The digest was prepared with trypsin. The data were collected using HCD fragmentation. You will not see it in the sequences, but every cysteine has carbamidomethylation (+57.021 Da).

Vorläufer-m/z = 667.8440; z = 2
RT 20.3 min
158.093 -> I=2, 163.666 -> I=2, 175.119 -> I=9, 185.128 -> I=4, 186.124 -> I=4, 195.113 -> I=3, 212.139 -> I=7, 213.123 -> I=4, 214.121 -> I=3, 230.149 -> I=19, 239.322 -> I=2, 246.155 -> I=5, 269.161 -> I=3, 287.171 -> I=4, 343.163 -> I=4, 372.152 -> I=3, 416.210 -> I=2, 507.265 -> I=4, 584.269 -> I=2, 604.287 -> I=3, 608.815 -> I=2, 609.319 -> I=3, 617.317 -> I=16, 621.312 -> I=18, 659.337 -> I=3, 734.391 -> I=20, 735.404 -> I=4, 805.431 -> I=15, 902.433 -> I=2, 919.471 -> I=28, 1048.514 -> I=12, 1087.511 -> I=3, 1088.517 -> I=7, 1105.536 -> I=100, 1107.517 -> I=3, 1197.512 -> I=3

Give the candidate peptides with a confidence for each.
- TKGENAINNFAR: 0.99

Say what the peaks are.
175.119: y1 | 246.155: y2 | 507.265: y4 | 621.312: y5 | 734.391: y6 | 805.431: y7 | 919.471: y8 | 1048.514: y9 | 1105.536: y10 | 617.317: y11 2+ | 230.149: b2 | 287.171: b3 | 416.210: b4 | 158.093: y1-NH3 | 604.287: y5-NH3 | 1087.511: y10-H2O | 1088.517: y10-NH3 | 212.139: b2-H2O | 213.123: b2-NH3 | 269.161: b3-H2O | 584.269: b6-NH3 | 659.337: p-NH3 2+ | 185.128: AI internal | 186.124: KG internal | 372.152: GENA internal

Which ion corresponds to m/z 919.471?
The ion at m/z 919.471 is y8, corresponding to the last 8 residues (NAINNFAR), charge 1+.

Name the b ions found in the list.
b2, b3 and b4.

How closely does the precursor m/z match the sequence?
Calculated m/z: 667.8442; error: -0.3 ppm.